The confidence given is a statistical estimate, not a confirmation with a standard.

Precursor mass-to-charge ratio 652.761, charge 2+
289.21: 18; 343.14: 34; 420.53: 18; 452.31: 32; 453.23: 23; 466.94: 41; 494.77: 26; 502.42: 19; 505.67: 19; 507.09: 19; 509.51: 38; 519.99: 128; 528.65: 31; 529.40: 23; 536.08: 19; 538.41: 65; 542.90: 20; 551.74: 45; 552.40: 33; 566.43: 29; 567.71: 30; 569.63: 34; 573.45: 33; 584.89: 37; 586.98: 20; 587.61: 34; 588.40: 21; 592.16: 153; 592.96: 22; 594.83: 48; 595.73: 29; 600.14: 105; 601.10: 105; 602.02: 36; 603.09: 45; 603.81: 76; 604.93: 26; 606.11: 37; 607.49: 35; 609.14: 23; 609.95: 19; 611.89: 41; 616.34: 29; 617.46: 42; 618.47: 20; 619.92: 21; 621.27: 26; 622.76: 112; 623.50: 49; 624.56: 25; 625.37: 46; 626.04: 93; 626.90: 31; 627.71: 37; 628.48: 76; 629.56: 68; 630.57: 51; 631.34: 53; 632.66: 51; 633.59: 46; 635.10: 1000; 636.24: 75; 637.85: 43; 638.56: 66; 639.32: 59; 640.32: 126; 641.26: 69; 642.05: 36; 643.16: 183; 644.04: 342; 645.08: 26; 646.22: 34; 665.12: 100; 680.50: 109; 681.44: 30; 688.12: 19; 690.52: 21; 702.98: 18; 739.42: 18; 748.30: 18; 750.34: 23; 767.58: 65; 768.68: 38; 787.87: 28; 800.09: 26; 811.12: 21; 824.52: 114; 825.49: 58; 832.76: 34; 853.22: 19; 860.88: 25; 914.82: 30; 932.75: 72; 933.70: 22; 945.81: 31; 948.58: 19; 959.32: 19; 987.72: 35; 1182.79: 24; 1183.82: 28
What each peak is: 452.31: y4, 509.51: y5, 538.41: b5, 566.43: y6, 607.49: b6-H2O, 623.50: y7, 624.56: y7+i, 625.37: b6, 644.04: precursor-H2O²⁺, 680.50: y8, 681.44: y8+i, 739.42: b8, 767.58: y9, 768.68: y9+i, 824.52: y10, 987.72: y11
Match: SDDYGSGGGGYGGR (99%)
Calculated monoisotopic mass: 1303.5065 Da
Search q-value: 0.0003
From protein: Uncharacterized protein (SELMODRAFT_444666, D8SBY8)
Position in protein: 51-64
Precursor neutral mass: 1303.507 Da

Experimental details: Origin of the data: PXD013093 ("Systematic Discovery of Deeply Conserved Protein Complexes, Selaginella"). organism=Selaginella moellendorffii. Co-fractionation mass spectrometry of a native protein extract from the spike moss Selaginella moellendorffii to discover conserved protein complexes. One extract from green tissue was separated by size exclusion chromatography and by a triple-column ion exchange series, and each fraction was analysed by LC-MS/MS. The sample: run type: fraction series; material: green tissue; extract: native protein extract, size exclusion chromatography; fraction: SEC fraction 06. The enzyme used for digestion was trypsin. Instrument for these spectra: Orbitrap Fusion Lumos. Fragment m/z values are accurate only to about 0.5.